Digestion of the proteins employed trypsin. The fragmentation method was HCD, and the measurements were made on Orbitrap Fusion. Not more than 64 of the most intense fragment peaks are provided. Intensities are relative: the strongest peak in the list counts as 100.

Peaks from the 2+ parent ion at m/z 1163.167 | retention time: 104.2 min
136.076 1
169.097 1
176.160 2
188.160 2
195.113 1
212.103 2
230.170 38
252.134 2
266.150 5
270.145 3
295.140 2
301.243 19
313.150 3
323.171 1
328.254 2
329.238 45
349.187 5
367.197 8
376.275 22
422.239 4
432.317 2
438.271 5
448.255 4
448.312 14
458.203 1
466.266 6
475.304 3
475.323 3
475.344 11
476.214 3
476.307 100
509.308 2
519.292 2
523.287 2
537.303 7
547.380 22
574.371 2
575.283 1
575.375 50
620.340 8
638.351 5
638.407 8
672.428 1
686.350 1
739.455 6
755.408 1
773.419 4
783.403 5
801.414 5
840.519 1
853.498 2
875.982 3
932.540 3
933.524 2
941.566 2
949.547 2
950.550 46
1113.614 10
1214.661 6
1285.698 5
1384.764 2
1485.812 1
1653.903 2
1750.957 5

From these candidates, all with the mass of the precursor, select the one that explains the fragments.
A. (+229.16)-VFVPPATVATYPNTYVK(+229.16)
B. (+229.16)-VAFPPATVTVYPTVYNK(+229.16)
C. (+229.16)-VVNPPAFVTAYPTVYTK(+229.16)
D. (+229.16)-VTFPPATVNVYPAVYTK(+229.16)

Best fit: A

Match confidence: high, 99%
Annotated peaks: b2 at 476.31; b3 at 575.38; y6 at 950.55; b1 at 329.24; intact tag at 230.17; a3 at 547.38; y1 at 376.28; a1 at 301.24; a2 at 448.31; y2 at 475.34; y7 at 1113.61; y3 at 638.41; int PPAT at 367.20; int PPATVA at 537.30; y8 at 1214.66; y4 at 739.46; int PPATV at 466.27; y9 at 1285.70; y14 at 1750.96; int PPA at 266.15; int PNT at 313.15; y14 2+ at 875.98; int PAT at 270.15; y6-H2O at 932.54; int TYPN at 476.21; b7 at 941.57; int PN at 212.10; y6-NH3 at 933.52; int PAT-H2O at 252.13; y13 at 1653.90; int PNT-H2O at 295.14; y5 at 853.50; y10 at 1384.76; b4 at 672.43; y11 at 1485.81; int PNTYV at 575.28; int PA at 169.10; b6 at 840.52; int PP at 195.11; imm(Y) at 136.08